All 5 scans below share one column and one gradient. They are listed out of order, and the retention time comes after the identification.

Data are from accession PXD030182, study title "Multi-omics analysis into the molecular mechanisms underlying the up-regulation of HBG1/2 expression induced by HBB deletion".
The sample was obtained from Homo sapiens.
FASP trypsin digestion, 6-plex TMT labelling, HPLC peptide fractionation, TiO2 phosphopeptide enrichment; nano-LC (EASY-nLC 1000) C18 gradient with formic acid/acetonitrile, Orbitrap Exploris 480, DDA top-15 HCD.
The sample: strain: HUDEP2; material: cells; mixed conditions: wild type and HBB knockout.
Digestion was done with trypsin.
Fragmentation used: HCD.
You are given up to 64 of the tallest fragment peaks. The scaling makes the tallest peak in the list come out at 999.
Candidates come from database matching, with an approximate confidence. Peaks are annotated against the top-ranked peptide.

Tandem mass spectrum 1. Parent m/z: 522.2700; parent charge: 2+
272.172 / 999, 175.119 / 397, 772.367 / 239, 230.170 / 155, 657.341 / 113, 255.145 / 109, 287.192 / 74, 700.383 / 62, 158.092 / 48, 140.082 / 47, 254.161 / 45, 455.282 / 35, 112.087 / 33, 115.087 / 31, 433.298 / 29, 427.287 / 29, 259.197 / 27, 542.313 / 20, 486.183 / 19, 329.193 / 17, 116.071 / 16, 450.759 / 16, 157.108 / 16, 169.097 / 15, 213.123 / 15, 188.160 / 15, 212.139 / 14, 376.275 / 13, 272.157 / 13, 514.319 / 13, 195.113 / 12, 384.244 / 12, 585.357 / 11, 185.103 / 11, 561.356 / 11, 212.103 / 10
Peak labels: {"y2": 272.172, "y1": 175.119, "b6": 772.367, "whole tag": 230.170, "b5": 657.341, "y2-NH3": 255.145, "b1": 287.192, "y1-NH3": 158.092, "y2-H2O": 254.161, "b3": 455.282, "R-NH3 immonium": 112.087, "a3": 427.287, "a1": 259.197, "b4": 542.313, "int(PASDD)": 486.183, "y1-H2O": 157.108, "int(PA)": 169.097, "a4": 514.319, "b2": 384.244}
Rank 1: [+229.1629]-GPASDDPR
Probability correct: 99%
Other contenders: none in contention
Eluted at 19.5 min

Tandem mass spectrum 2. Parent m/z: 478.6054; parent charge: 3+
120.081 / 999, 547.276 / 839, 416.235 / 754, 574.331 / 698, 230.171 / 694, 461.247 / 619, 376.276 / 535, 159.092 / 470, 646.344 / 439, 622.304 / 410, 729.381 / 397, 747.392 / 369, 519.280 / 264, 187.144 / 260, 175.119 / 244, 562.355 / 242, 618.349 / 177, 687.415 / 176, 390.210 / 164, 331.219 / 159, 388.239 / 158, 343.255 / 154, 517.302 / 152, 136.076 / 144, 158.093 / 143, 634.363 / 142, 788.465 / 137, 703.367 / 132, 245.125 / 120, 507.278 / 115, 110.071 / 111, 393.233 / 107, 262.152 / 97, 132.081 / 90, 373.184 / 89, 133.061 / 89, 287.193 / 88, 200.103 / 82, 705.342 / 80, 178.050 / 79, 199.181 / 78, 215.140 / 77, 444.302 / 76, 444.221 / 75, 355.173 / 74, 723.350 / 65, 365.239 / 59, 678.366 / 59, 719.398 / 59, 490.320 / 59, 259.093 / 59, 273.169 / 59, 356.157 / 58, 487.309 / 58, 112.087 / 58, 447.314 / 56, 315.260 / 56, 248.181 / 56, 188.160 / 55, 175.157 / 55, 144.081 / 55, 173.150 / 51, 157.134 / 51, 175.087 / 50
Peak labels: {"b3": 547.276, "b2": 416.235, "y5": 574.331, "whole tag": 230.171, "y4": 461.247, "b4": 646.344, "b5-H2O": 729.381, "b5": 747.392, "a3": 519.280, "int(TI-CO)": 187.144, "y1": 175.119, "a4": 618.349, "y6": 687.415, "y3": 390.210, "a2": 388.239, "y1-NH3": 158.093, "y7": 788.465, "y2-NH3": 245.125, "y2": 262.152, "y3-NH3": 373.184, "b1": 287.193, "int(AQ)": 200.103, "int(TI)": 215.140, "y4-NH3": 444.221, "a5": 719.398, "R-NH3 immonium": 112.087}
Rank 1: [+229.1629]-GEMVTILAQSR
Probability correct: 99%
Other contenders: none in contention
Eluted at 80.9 min

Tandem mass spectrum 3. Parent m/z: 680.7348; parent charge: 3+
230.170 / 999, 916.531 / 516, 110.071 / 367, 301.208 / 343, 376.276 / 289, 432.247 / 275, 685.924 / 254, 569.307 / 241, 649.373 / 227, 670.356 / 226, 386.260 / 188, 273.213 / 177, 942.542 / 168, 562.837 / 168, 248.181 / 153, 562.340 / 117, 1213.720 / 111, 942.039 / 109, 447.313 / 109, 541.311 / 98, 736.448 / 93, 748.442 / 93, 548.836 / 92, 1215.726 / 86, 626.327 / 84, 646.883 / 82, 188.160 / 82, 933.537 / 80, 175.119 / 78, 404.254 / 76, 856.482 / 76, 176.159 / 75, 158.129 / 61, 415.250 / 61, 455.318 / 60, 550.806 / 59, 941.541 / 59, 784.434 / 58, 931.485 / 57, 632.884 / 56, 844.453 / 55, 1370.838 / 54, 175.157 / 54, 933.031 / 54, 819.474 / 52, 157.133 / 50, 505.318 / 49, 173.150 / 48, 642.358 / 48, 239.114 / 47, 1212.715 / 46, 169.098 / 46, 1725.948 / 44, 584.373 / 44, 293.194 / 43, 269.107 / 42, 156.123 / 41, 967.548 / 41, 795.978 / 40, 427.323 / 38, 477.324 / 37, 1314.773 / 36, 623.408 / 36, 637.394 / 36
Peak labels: {"whole tag": 230.170, "y7": 916.531, "H immonium": 110.071, "b1": 301.208, "y1": 376.276, "b2": 432.247, "y9^2+": 685.924, "b3": 569.307, "y4": 649.373, "b4": 670.356, "a1": 273.213, "b6^2+": 562.837, "y3": 562.340, "a3": 541.311, "y10^2+": 736.448, "y5": 748.442, "b8^2+": 646.883, "a2": 404.254, "int(PK[+229.1629])": 455.318, "y9": 1370.838, "y6": 819.474, "y2": 505.318, "a4": 642.358, "int(HT)": 239.114, "int(PA)": 169.098, "int(MH)": 269.107, "y11-H2O^2+": 795.978, "int(PK[+229.1629]-CO)": 427.323, "int(PK[+229.1629]PA)": 623.408, "y8^2+": 637.394}
Rank 1: [+229.1629]-AMHTPK[+229.1629]PAVSGEK[+229.1629]
Probability correct: 99%
Other contenders: none in contention
Eluted at 47.3 min

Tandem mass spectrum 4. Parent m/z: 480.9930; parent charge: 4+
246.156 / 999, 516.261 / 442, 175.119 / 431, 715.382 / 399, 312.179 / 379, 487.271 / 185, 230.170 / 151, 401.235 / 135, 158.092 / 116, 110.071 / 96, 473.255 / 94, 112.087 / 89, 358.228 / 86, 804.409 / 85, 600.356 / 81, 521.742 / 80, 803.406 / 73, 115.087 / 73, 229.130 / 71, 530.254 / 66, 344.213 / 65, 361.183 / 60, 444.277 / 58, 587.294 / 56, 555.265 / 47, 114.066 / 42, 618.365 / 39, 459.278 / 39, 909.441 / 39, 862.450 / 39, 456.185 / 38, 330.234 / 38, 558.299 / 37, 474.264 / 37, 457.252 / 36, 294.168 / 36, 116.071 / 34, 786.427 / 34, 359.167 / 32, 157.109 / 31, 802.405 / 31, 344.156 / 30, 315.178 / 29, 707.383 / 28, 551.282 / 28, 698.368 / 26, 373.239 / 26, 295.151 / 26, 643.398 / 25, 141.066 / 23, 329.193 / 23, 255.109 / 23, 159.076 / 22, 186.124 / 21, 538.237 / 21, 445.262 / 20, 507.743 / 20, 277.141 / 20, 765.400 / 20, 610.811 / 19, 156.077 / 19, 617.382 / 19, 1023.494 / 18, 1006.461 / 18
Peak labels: {"b4": 516.261, "y1": 175.119, "y2": 312.179, "whole tag": 230.170, "b3": 401.235, "y1-NH3": 158.092, "H immonium": 110.071, "R-NH3 immonium": 112.087, "b9-NH3^2+": 521.742, "b9^2+": 530.254, "b2": 344.213, "b5": 587.294, "y4": 555.265, "y7": 862.450, "y2-H2O": 294.168, "int(SDR)": 359.167, "y1-H2O": 157.109, "int(PPLQD)": 551.282, "a3": 373.239, "y2-NH3": 295.151, "y4-NH3": 538.237, "y6": 765.400, "y10^2+": 610.811}
Rank 1: [+229.1629]-GGGDANSDRPPLQDHR
Probability correct: 99%
Other contenders: none in contention
Likely interfering peptide: [+229.1629]-NEPQNATGAPGR (3+, m/z 480.92): y3 329.193, y5 457.252, b2 473.255, y6 558.299, b4 698.368
Eluted at 22.8 min

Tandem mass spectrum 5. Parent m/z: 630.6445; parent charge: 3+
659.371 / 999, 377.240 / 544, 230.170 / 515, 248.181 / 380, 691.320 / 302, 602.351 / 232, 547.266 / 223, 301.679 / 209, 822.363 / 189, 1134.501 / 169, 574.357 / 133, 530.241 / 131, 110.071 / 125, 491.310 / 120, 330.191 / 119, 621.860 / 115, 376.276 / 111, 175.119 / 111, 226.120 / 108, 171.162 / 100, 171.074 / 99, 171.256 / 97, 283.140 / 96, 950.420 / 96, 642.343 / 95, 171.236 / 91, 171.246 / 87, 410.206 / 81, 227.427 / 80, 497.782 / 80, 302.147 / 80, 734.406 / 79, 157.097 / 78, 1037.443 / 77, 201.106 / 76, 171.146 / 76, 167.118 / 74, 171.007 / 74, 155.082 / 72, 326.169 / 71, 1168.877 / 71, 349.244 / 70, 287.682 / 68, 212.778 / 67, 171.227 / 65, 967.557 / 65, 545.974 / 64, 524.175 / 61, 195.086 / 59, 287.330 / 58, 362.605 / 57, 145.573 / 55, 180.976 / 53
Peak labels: {"b4": 659.371, "b1": 377.240, "whole tag": 230.170, "y7": 691.320, "b3": 602.351, "y5": 547.266, "y8": 822.363, "y11": 1134.501, "a3": 574.357, "y5-NH3": 530.241, "y1": 175.119, "int(PQ)": 226.120, "int(PQG)": 283.140, "y9": 950.420, "b4-NH3": 642.343, "int(PPSQ)": 410.206, "y3-NH3": 302.147, "y10": 1037.443, "int(GP)": 155.082, "a1": 349.244}
Rank 1: [+229.1629]-FPQGPPSQMGSPMGSR
Probability correct: 99%
Other contenders: none in contention
Eluted at 72.5 min